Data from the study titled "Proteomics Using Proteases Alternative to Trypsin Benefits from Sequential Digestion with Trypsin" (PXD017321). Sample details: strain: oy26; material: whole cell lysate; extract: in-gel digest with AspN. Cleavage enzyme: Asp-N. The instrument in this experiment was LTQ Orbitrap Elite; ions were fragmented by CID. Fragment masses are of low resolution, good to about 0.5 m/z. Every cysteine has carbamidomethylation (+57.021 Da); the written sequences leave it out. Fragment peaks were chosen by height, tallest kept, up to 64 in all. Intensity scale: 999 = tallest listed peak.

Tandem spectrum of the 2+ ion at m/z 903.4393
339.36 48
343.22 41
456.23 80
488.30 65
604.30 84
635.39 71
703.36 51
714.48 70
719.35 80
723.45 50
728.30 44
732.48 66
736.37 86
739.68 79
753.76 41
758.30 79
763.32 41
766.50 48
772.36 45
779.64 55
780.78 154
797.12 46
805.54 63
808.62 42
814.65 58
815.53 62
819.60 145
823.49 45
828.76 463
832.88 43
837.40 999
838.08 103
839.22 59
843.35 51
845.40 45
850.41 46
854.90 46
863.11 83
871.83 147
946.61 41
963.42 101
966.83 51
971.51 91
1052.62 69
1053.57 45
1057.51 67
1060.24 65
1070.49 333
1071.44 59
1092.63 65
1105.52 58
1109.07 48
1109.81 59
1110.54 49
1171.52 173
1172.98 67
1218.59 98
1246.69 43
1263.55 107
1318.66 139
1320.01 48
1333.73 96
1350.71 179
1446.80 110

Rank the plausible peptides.
DGGLLSGNEKVTM[Oxidation]QNLN [firm]

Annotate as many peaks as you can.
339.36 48 n/a
343.22 41 n/a
456.23 80 b5
488.30 65 y4
604.30 84 n/a
635.39 71 y5
703.36 51 n/a
714.48 70 b8
719.35 80 y6-NH3
723.45 50 n/a
728.30 44 n/a
732.48 66 y13++
736.37 86 y6
739.68 79 n/a
753.76 41 n/a
758.30 79 n/a
763.32 41 n/a
766.50 48 n/a
772.36 45 n/a
779.64 55 n/a
780.78 154 n/a
797.12 46 n/a
805.54 63 n/a
808.62 42 n/a
814.65 58 n/a
815.53 62 n/a
819.60 145 n/a
823.49 45 n/a
828.76 463 b16-H2O++
832.88 43 n/a
837.40 999 b16++
838.08 103 n/a
839.22 59 n/a
843.35 51 b9
845.40 45 n/a
850.41 46 n/a
854.90 46 n/a
863.11 83 n/a
871.83 147 n/a
946.61 41 y8-NH3
963.42 101 y8
966.83 51 n/a
971.51 91 b10
1052.62 69 b11-H2O
1053.57 45 n/a
1057.51 67 n/a
1060.24 65 n/a
1070.49 333 b11
1071.44 59 b11 isotope
1092.63 65 y9
1105.52 58 n/a
1109.07 48 n/a
1109.81 59 n/a
1110.54 49 n/a
1171.52 173 b12
1172.98 67 n/a
1218.59 98 n/a
1246.69 43 y11-NH3
1263.55 107 y11
1318.66 139 b13
1320.01 48 n/a
1333.73 96 y12-NH3
1350.71 179 y12
1446.80 110 b14

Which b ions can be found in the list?
b5, b8, b9, b10, b11, b12, b13, b14 and b16.

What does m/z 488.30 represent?
It is y4 at m/z 488.30: the last 4 residues (QNLN), charge 1+.

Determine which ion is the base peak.
Peak m/z 837.40 -> b16++: the first 16 residues (DGGLLSGNEKVTMQNL), charge 2+.

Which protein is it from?
Keratin, type I cytoskeletal 10 (KRT10, P13645, Homo sapiens), residues 138 to 154.